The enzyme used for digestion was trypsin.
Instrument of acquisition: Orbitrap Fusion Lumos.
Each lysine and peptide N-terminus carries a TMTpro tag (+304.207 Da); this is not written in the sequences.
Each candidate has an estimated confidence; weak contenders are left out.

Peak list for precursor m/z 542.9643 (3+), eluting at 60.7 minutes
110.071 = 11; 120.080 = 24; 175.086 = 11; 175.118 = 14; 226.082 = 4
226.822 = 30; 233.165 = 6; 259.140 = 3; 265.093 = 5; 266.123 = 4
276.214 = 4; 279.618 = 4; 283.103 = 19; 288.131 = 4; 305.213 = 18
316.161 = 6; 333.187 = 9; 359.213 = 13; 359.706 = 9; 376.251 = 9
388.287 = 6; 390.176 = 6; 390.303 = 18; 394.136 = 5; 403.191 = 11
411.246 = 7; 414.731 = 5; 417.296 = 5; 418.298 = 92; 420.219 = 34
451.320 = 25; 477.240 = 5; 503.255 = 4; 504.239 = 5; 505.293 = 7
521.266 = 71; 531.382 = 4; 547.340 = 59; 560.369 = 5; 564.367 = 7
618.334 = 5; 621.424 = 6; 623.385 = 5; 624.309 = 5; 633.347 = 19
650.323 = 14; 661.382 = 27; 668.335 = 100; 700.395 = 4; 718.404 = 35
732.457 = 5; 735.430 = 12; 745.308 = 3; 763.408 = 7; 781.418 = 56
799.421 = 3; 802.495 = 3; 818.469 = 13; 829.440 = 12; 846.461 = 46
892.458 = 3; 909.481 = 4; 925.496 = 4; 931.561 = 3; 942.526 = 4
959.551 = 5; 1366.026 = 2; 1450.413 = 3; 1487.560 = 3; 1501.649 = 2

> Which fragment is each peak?
mz,ion
175.12,y(1) +R
333.19,y(3) +GT
420.22,y(4) +S
521.27,y(5) +T
668.34,y(6) +F
781.42,y(7) +L
909.48,y(8) +Q
418.30,b(1) +I
547.34,b(2) +E
661.38,b(3) +N
718.40,b(4) +G
846.46,b(5) +Q
959.55,b(6) +L
259.14,y(2)-NH3
316.16,y(3)-NH3
403.19,y(4)-NH3
503.26,y(5)-H2O
504.24,y(5)-NH3
650.32,y(6)-H2O
763.41,y(7)-H2O
892.46,y(8)-NH3
700.40,b(4)-H2O
829.44,b(5)-NH3
942.53,b(6)-NH3
390.30,a(1)
818.47,a(5)
120.08,imm F
305.21,cleaved tag

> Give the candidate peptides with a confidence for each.
  IENGQLFTSGTR [99%]

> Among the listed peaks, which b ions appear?
b1, b2, b3, b4, b5 and b6.